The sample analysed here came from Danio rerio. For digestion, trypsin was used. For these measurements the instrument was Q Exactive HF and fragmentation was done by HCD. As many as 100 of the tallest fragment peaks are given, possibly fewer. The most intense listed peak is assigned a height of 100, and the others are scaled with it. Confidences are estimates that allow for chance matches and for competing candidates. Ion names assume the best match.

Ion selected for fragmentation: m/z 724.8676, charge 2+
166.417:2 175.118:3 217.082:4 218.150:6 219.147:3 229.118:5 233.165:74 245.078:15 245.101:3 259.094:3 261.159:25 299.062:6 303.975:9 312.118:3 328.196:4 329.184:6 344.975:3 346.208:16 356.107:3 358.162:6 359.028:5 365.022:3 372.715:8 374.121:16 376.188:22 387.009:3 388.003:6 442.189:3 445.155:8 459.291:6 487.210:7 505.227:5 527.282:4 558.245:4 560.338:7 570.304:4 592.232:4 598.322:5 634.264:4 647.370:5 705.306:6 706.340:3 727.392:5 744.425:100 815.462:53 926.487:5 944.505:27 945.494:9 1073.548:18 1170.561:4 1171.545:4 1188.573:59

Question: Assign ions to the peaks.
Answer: internal-DE-CO (217.082); y2 (218.150); internal-LD (229.118); a2 (233.165); internal-DE (245.078); internal-EE (259.094); b2 (261.159); y3-H2O (328.196); y3-NH3 (329.184); y3 (346.208); internal-DEE-H2O (356.107); internal-LDE (358.162); y7++ (372.715); internal-DEE (374.121); b3 (376.188); internal-DEEA (445.155); y4 (459.291); b4 (505.227); internal-PSTIQ (527.282); y5 (560.338); internal-PSTIQA (598.322); b5 (634.264); y6 (647.370); b6 (705.306); y7-NH3 (727.392); y7 (744.425); y8 (815.462); y9-H2O (926.487); y9 (944.505); y10 (1073.548); y11-H2O (1170.561); y11-NH3 (1171.545); y11 (1188.573)

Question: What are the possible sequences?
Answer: FLDEEAPSTIQAK
Reliability: 99%
Runners-up: none

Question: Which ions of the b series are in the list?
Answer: b2, b3, b4, b5 and b6.

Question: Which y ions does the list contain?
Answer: y2, y3, y4, y5, y6, y7, y8, y9, y10 and y11.

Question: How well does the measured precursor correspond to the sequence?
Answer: The calculated m/z comes out at 724.8670, for an error of +0.8 ppm.